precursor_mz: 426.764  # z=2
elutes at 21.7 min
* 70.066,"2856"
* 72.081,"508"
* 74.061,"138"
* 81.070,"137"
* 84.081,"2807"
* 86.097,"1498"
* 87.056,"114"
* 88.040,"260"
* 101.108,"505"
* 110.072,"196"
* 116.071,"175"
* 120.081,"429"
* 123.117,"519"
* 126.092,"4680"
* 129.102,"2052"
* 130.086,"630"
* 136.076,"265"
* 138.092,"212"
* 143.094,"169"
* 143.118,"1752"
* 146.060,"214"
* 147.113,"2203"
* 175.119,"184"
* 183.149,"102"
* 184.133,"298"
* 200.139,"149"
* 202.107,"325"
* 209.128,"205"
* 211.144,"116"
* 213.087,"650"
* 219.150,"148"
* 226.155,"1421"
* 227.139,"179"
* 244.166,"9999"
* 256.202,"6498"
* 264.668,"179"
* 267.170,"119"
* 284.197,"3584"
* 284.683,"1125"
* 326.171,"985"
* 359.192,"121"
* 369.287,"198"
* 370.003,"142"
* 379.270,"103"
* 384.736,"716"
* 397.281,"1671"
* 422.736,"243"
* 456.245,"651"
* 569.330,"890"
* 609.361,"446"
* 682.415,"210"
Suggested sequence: K[Acetyl]ILPDPK (confidence 0.90)
Mods: acetylation on K1
Share of listed intensity explained: 87%
Cleavages seen: 6 of 6
Residues whose order the peaks leave open: none
Peak labels:
  147.11 y(1)
  244.17 y(2)
  359.19 y(3)
  456.25 y(4)
  569.33 y(5)
  682.42 y(6)
  284.20 b(2)
  397.28 b(3)
  609.36 b(5)
  129.10 y(1)-18
  130.09 y(1)-17
  226.16 y(2)-18
  227.14 y(2)-17
  267.17 b(2)-17
  379.27 b(3)-18
  143.12 a(1)
  256.20 a(2)
  369.29 a(3)
  183.15 LP-28 internal
  211.14 LP internal
  213.09 PD internal
  326.17 LPD internal
  70.07 P immonium
  84.08 K-17 immonium
  86.10 L/I immonium
  88.04 D immonium
  101.11 K immonium
  126.09 K(ac)-17 immonium

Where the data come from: Sample details: method: data-dependent acquisition. Enzyme used for proteolysis: trypsin. Ions fragmented via HCD.